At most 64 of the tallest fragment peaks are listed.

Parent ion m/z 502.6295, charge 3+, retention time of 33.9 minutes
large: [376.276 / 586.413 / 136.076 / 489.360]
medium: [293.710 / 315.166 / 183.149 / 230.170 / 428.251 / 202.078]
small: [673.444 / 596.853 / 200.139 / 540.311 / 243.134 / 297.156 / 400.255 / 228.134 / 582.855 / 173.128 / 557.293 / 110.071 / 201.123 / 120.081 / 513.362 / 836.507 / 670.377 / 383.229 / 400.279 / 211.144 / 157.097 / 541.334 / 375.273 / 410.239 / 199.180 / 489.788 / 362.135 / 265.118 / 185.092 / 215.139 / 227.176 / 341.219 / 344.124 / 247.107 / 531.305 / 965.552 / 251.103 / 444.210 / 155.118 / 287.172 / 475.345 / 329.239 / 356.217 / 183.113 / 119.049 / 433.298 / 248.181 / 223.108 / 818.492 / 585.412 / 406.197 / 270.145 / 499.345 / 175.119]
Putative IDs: {"LSNIIEYSPIK(+229.16)": "99%"}
Elemental formula: C67[13C]4H117N14[15N]O20 | Monoisotopic mass: 1504.8704 Da | Mass error: -2.5 ppm | Share of listed intensity explained: 81% | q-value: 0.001 | Measured neutral mass: 1504.867 Da
Assignments: 136.076 -> Imm-Y | 157.097 -> internal-SP-CO | 173.128 -> a2 | 183.113 -> b2-H2O | 183.149 -> internal-PI-CO | 185.092 -> internal-SP | 199.180 -> internal-II-CO | 200.139 -> internal-NI-CO | 201.123 -> b2 | 211.144 -> internal-PI | 215.139 -> internal-IE-CO | 223.108 -> internal-YS-CO | 227.176 -> internal-II | 228.134 -> internal-NI | 230.170 -> intact tag | 243.134 -> internal-IE | 251.103 -> internal-YS | 287.172 -> a3 | 293.710 -> y3^2 | 297.156 -> b3-H2O | 315.166 -> b3 | 341.219 -> internal-NII | 356.217 -> internal-IIE | 376.276 -> y1 | 400.255 -> a4 | 406.197 -> internal-IEY | 410.239 -> b4-H2O | 428.251 -> b4 | 489.360 -> y2 | 531.305 -> y7-NH3^2 | 541.334 -> b5 | 586.413 -> y3 | 670.377 -> b6 | 673.444 -> y4 | 818.492 -> y5-H2O | 836.507 -> y5 | 965.552 -> y6

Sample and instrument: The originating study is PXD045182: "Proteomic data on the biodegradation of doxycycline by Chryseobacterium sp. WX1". The analysed material came from Chryseobacterium sp. P567. A doxycycline-degrading bacterium, Chryseobacterium sp. WX1, was studied to understand the molecular basis of doxycycline degradation. Cells were grown in triplicate in degradation medium with or without doxycycline (50 mg/L) for 24 h, and proteomes were compared by TMT-labelled quantitative proteomics, with the pooled TMT sample fractionated into 14 runs. Digest: trypsin. Fragmentation was carried out by HCD, with Orbitrap Exploris 480 as the instrument.